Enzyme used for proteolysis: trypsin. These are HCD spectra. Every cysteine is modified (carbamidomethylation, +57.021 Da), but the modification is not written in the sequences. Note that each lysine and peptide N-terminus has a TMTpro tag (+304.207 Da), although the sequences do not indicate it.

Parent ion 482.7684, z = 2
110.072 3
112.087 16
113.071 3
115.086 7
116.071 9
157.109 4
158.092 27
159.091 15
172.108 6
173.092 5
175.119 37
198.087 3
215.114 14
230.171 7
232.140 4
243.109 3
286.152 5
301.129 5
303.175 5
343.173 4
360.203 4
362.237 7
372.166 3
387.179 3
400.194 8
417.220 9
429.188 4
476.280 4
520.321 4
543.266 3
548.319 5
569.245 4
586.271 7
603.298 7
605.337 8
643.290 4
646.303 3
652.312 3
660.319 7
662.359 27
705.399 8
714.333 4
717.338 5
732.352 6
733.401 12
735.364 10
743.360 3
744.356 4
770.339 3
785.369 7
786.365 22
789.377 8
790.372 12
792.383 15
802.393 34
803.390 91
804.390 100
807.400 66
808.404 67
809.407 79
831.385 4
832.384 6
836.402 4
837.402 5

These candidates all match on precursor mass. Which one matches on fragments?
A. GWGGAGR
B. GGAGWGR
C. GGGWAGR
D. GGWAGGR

Option A. Compare the matched b and y ions: 11 for A, 5 for B, 8 for C and 7 for D.

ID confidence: 0.99
Peak labels:
mz,ion
112.09,immonium R-NH3
157.11,y1-H2O
158.09,y1-NH3
159.09,immonium W
175.12,y1
215.11,y2-NH3
232.14,y2
243.11,int(GGAG)
286.15,y3-NH3
301.13,int(WGG)
303.18,y3
343.17,y4-NH3
360.20,y4
362.24,b1
372.17,int(WGGA)
400.19,y5-NH3
417.22,y5
520.32,a2
548.32,b2
586.27,y6-NH3
603.30,y6
605.34,b3
662.36,b4
705.40,a5
733.40,b5